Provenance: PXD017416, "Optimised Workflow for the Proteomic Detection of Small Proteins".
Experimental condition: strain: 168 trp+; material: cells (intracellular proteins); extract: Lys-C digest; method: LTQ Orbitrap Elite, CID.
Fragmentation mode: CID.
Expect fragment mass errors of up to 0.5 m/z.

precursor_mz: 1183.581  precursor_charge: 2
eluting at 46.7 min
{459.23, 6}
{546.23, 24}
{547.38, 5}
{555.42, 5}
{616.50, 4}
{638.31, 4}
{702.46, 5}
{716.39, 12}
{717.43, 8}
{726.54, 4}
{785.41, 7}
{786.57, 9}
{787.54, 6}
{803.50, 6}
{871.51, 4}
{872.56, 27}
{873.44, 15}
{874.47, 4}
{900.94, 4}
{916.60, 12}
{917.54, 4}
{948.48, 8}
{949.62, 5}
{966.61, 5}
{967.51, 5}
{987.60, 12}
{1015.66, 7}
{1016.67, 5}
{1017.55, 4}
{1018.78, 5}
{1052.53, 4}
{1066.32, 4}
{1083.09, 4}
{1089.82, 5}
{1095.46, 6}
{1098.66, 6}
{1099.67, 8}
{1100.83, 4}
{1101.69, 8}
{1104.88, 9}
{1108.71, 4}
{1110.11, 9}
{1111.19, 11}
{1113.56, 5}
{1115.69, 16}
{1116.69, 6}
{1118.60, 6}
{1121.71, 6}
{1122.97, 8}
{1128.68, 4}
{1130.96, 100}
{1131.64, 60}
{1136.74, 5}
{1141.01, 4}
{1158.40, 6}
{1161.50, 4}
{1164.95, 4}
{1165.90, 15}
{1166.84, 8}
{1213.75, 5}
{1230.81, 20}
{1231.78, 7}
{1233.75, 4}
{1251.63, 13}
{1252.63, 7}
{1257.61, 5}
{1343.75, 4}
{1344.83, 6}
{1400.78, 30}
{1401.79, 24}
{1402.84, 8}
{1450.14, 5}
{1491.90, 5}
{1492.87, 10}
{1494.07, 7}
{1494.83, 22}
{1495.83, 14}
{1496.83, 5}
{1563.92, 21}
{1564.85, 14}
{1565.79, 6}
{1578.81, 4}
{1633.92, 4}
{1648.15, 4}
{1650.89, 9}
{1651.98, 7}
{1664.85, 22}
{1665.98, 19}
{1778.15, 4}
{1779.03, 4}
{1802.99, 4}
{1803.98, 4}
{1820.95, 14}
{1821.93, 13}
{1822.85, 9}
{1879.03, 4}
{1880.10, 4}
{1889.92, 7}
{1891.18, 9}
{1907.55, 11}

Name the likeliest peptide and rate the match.
FPGGETLTYGLDQDGVGISPSKQ
Confidence: 0.99

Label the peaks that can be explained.
459.23 (y4), 546.23 (y5), 547.38 (y5 isotope), 702.46 (b7), 716.39 (y7), 785.41 (b8-H2O), 803.50 (b8), 872.56 (y9), 873.44 (y9 isotope), 948.48 (b9-H2O), 949.62 (b9-H2O isotope), 966.61 (b9), 987.60 (y10), 1098.66 (y11-NH3), 1110.11 (y22++), 1115.69 (y11), 1116.69 (y11 isotope), 1118.60 (b11-H2O), 1136.74 (b11), 1230.81 (y12), 1231.78 (y12 isotope), 1233.75 (b12-H2O), 1251.63 (b12), 1252.63 (b12 isotope), 1343.75 (y13), 1400.78 (y14), 1401.79 (y14 isotope), 1494.83 (b14), 1495.83 (b14 isotope), 1563.92 (y15), 1564.85 (y15 isotope), 1633.92 (b16-NH3), 1650.89 (b16), 1651.98 (b16 isotope), 1664.85 (y16), 1665.98 (y16 isotope), 1802.99 (b18-H2O), 1820.95 (b18), 1821.93 (b18 isotope), 1879.03 (y18), 1880.10 (y18 isotope), 1889.92 (b19-H2O)

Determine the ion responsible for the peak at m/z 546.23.
m/z 546.23: y5, the last 5 residues (SPSKQ), charge 1+.

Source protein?
ABC transporter guanosine-binding protein NupN (nupN, O05252), residues 301 to 323.

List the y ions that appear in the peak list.
y4, y5, y7, y9, y10, y11, y12, y13, y14, y15, y16, y18 and y22.

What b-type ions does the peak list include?
b7, b8, b9, b11, b12, b14, b16 and b18.